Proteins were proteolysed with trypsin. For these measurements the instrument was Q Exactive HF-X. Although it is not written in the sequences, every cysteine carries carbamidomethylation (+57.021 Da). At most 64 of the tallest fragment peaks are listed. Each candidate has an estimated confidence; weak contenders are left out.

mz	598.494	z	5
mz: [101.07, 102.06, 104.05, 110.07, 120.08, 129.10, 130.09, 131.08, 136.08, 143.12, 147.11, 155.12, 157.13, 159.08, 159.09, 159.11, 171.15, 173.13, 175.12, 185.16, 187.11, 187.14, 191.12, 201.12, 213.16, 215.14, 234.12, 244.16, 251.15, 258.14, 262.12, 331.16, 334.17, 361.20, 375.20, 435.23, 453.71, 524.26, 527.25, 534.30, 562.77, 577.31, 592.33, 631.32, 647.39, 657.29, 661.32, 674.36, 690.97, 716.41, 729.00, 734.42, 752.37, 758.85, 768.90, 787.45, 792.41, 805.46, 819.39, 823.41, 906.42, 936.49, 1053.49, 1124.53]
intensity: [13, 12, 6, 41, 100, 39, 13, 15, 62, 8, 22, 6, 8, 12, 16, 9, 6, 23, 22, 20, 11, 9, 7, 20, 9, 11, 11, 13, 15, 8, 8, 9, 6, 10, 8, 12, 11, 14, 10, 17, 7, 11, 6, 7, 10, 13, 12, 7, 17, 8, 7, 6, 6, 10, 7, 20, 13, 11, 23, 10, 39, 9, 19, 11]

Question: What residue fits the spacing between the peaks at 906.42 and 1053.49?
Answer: Spacing 147.07 -> phenylalanine (F), residue mass 147.07.

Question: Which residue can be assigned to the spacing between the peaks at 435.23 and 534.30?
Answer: A difference of 99.07 is observed; it matches valine (V), residue mass 99.07.

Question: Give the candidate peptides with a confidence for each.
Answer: SPHLVLSALTSDNHGATYAFSGTHYWR - 99%

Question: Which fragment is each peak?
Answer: 110.07 (immonium H) | 120.08 (immonium F) | 131.08 (int SA-CO) | 136.08 (immonium Y) | 159.08 (int SA) | 159.09 (immonium W) | 173.13 (int LS-CO) | 175.12 (y1) | 185.16 (int LV-CO) | 187.14 (int LT-CO) | 201.12 (int LS) | 213.16 (int LV) | 215.14 (int LT) | 251.15 (int HL) | 331.16 (y4 2+) | 361.20 (y2) | 435.23 (b4) | 453.71 (y7 2+) | 524.26 (y3) | 527.25 (y8 2+) | 534.30 (b5) | 562.77 (y9 2+) | 647.39 (b6) | 657.29 (y17 3+) | 661.32 (y4) | 690.97 (y18 3+) | 716.41 (b7-H2O) | 734.42 (b7) | 758.85 (y13 2+) | 787.45 (b8-H2O) | 805.46 (b8) | 819.39 (y6) | 906.42 (y7) | 1053.49 (y8) | 1124.53 (y9)

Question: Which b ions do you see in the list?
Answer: b4, b5, b6, b7 and b8.